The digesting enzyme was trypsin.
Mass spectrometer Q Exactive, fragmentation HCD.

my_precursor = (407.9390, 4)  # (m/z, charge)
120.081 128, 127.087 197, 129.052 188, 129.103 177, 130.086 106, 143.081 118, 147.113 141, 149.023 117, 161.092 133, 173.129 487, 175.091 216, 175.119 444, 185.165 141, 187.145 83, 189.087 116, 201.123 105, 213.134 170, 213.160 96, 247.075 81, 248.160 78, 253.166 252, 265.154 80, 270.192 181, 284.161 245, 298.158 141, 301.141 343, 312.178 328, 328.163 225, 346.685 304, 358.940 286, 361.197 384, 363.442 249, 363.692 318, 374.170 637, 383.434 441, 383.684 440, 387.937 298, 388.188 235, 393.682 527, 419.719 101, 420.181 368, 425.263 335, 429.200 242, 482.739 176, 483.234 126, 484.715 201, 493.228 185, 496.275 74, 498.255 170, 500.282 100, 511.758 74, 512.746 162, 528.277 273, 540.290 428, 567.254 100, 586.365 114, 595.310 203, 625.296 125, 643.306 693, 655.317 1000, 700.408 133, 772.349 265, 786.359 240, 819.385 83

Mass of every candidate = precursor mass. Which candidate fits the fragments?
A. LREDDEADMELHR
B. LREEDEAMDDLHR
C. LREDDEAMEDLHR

LREEDEAMDDLHR, candidate B. b and y ions matched in the spectrum: 5 for A, 14 for B and 6 for C.

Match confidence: confident, 99%
Fragment matches: 127.09 = b2-NH3²⁺, 175.12 = y1, 213.13 = y3²⁺, 247.08 = int. MD, 253.17 = b2-NH3, 270.19 = b2, 312.18 = y2, 328.16 = y5²⁺, 393.68 = y6²⁺, 425.26 = y3, 429.20 = y7²⁺, 484.72 = y8-H2O²⁺, 500.28 = a4, 528.28 = b4, 540.29 = y4, 625.30 = b5-H2O, 643.31 = b5, 655.32 = y5, 772.35 = b6, 786.36 = y6